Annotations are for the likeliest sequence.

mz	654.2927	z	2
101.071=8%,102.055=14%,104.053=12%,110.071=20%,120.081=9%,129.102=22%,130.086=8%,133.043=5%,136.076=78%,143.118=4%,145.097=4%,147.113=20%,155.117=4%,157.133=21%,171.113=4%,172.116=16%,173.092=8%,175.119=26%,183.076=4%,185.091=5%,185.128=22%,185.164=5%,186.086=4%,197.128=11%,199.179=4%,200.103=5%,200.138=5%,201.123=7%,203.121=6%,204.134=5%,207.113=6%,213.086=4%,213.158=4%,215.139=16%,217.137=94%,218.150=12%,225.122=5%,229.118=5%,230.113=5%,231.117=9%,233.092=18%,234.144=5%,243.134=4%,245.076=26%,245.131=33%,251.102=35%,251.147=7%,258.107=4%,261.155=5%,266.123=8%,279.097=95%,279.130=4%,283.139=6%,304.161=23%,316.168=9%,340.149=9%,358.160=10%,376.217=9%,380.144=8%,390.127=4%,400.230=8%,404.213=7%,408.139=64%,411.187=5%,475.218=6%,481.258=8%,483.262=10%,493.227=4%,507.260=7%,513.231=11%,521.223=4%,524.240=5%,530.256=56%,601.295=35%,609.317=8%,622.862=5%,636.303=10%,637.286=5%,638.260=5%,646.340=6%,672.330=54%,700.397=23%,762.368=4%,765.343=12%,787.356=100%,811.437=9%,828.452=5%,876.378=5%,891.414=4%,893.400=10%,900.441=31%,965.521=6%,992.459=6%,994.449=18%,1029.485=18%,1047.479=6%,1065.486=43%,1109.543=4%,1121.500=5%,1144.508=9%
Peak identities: 787.356 y7, 279.097 b2, 136.076 imm Y, 408.139 b3, 530.256 y4, 672.330 y6, 251.102 a2, 601.295 y5, 900.441 y8, 175.119 y1, 245.076 internal DE, 304.161 y2, 1029.485 y9, 215.139 internal EI-CO, 102.055 imm E, 513.231 y4-NH3, 358.160 internal DEI, 340.149 internal DEI-H2O, 1144.508 y10, 380.144 a3, 201.123 internal ID-CO, 225.122 internal EI-H2O, 229.118 internal ID, 521.223 b4, 493.227 a4, 243.134 internal EI, 390.127 b3-H2O, 258.107 internal DAA
Rank 1: YDEIDAAPEER
ID confidence: 99%
Chemical formula: C55H82N14O23
Monoisotopic mass: 1306.5677 Da
Error: +2.4 ppm
Explained intensity: 51%
Backbone bonds with an ion: 9 of 10
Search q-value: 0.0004
Order not shown by the fragments: P8-E9

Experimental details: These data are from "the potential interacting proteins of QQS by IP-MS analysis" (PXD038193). The sample was taken from Arabidopsis thaliana. Conditions of this sample: material: anthers; time: flower stage 12-15; genotype: wild type; extract: anti-FLAG immunoprecipitation. Digestion protease: trypsin. Fragmentation by HCD; spectra measured on LTQ.